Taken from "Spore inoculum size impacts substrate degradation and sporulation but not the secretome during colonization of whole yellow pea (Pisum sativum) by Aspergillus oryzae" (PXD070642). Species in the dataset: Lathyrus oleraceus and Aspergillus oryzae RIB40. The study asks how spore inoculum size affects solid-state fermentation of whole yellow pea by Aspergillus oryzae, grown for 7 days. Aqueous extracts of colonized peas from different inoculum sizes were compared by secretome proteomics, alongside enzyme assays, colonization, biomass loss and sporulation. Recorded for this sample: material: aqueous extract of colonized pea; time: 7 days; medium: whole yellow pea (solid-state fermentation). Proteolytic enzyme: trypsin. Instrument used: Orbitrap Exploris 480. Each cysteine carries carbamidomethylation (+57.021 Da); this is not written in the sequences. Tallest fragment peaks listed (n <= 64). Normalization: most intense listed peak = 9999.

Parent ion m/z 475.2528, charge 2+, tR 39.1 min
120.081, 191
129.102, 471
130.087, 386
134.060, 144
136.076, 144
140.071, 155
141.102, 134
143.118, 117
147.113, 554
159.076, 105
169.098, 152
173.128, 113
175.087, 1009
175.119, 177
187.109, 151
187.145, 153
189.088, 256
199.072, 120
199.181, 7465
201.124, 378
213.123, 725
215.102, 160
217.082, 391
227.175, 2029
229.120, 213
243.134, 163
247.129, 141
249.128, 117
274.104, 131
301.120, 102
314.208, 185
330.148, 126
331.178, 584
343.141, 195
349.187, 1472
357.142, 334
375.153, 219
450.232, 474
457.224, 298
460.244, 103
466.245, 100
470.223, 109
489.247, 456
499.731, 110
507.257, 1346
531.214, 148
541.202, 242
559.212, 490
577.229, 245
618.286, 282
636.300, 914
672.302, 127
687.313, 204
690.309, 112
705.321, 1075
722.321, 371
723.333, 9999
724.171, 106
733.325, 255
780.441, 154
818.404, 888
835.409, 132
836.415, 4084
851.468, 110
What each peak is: 147.113 [y1 +K]; 349.187 [y2 +W[Oxidation]]; 450.232 [y3 +T]; 507.257 [y4 +G]; 636.300 [y5 +E]; 723.333 [y6 +S]; 836.415 [y7 +L]; 227.175 [b2 +IL]; 314.208 [b3 +S]; 129.102 [y1-H2O]; 130.087 [y1-NH3]; 331.178 [y2-H2O]; 489.247 [y4-H2O]; 618.286 [y5-H2O]; 705.321 [y6-H2O]; 818.404 [y7-H2O]; 199.181 [a2]; 466.245 [parent-H2O++]; 159.076 [internal GT]; 173.128 [internal LS-CO]; 189.088 [internal SE-CO]; 199.072 [internal SE-H2O]; 201.124 [internal LS]; 217.082 [internal SE]; 274.104 [internal SEG]; 375.153 [internal SEGT]
Top candidate: ILSEGTW[Oxidation]K
How sure: 90%
Formula: C43H68N10O14 | Mass error: -0.6 ppm | Share of listed intensity explained: 81% | Bond coverage: 7 of 7 | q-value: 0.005 | From protein: SspA (sspA, C5H8J4) | Protein positions: 92-99 | Neutral mass: 948.491 Da | Residues whose order the peaks leave open: none